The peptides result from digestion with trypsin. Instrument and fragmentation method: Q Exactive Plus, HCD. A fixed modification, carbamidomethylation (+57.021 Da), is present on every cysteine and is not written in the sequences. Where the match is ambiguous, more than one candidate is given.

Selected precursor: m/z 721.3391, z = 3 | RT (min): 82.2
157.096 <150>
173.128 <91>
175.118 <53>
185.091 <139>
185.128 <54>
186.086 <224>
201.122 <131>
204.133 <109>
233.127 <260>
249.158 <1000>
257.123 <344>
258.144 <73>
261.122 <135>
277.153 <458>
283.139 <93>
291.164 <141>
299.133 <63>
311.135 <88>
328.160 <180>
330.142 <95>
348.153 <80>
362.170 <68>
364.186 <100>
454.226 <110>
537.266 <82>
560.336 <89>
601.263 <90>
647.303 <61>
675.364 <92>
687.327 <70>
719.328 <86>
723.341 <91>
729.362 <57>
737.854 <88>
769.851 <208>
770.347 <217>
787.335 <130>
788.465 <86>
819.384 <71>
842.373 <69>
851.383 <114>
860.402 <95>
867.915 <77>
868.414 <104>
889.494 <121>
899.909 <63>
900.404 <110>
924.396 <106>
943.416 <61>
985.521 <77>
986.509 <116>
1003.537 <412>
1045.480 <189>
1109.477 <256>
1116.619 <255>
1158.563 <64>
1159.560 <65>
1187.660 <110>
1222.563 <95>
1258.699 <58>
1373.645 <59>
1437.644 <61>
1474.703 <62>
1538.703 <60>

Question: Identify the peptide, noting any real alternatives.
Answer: YLSPYTGSAIGQHWM(ox)YSGK
Chance of being right: 99%
Could also be: none

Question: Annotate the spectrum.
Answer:
204.133: y2 +GK
291.164: y3 +S
454.226: y4 +Y
601.263: y5 +M(ox)
787.335: y6 +W
924.396: y7 +H
1109.477: y9 +GQ
1222.563: y10 +I
647.303: y11^2+ +A
1437.644: y13 +GS
719.328: y13^2+
1538.703: y14 +T
769.851: y14^2+
851.383: y15^2+ +Y
899.909: y16^2+ +P
943.416: y17^2+ +S
277.153: b2 +YL
364.186: b3 +S
537.266: y5-64
723.341: y6-64
860.402: y7-64
1045.480: y9-64
1158.563: y10-64
1373.645: y13-64
687.327: y13-64^2+
1474.703: y14-64
737.854: y14-64^2+
819.384: y15-64^2+
842.373: y15-18^2+
867.915: y16-64^2+
249.158: a2
330.142: int(SPY-18)
348.153: int(SPY)
362.170: int(PYT)
770.347: y14^2+ 13C
868.414: y16-64^2+ 13C
900.404: y16^2+ 13C
1159.560: y10-64 13C

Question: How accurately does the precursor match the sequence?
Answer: Calculation gives m/z 721.3386, hence an error of +0.7 ppm.